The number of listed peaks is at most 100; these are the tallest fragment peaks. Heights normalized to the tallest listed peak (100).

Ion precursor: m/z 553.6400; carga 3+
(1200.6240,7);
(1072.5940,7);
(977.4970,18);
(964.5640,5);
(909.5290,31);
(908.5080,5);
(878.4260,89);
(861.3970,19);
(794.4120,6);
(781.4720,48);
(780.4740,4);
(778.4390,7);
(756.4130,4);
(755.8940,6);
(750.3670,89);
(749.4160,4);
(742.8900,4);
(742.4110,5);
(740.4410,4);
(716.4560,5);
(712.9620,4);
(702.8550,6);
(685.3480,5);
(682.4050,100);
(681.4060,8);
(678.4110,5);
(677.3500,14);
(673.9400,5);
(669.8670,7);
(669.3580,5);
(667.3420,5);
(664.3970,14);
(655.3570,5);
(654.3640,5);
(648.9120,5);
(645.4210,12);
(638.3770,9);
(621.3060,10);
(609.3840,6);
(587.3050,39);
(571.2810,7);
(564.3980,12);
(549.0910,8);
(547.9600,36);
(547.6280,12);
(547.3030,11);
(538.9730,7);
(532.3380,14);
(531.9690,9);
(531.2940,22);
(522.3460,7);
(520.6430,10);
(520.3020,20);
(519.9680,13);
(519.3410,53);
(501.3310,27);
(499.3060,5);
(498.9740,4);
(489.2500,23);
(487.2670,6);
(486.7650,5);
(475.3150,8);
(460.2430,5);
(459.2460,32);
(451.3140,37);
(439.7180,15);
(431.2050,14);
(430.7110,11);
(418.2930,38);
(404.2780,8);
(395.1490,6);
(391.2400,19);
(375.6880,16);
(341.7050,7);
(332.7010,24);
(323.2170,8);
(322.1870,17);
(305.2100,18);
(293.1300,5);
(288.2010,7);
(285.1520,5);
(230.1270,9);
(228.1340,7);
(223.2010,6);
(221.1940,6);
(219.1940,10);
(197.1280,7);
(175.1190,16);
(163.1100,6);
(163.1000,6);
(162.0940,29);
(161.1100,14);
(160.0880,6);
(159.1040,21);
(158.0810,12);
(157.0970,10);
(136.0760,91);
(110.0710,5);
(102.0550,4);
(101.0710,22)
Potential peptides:
  [+304.2054]-LTYVQYQHFR, probability 0.99
Modified residues: an iTRAQ 8-plex tag on the N-terminus
Explained intensity: 60%
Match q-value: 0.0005
Source protein: Uncharacterized protein (PHATRDRAFT_43136, B7FQR7)
Residues: 135-144
Neutral mass: 1657.898 Da
Order not shown by the fragments: none
What each peak is:
b3: 682.4050
Y immonium: 136.0760
y5: 750.3670
y6: 878.4260
b2: 519.3410
b4: 781.4720
y4: 587.3050
b1: 418.2930
precursor-NH3(3+): 547.9600
y3: 459.2460
b5: 909.5290
b2-H2O: 501.3310
y7(2+): 489.2500
Q immonium: 101.0710
y6-NH3: 861.3970
y7: 977.4970
whole tag: 305.2100
y2: 322.1870
y1: 175.1190
y5(2+): 375.6880
y6(2+): 439.7180
b3-H2O: 664.3970
y6-NH3(2+): 431.2050
precursor-H2O(3+): 547.6280
y9(2+): 621.3060
y3(2+): 230.1270
int. VQ: 228.1340
b6: 1072.5940
H immonium: 110.0710
b8(2+): 669.3580
b9(2+): 742.8900

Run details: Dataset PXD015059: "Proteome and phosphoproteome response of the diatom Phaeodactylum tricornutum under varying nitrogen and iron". Species sampled: Phaeodactylum tricornutum. Recorded for this sample: material: cells. Proteolytic enzyme: trypsin. The mass spectrometer used for acquisition was LTQ Orbitrap Velos.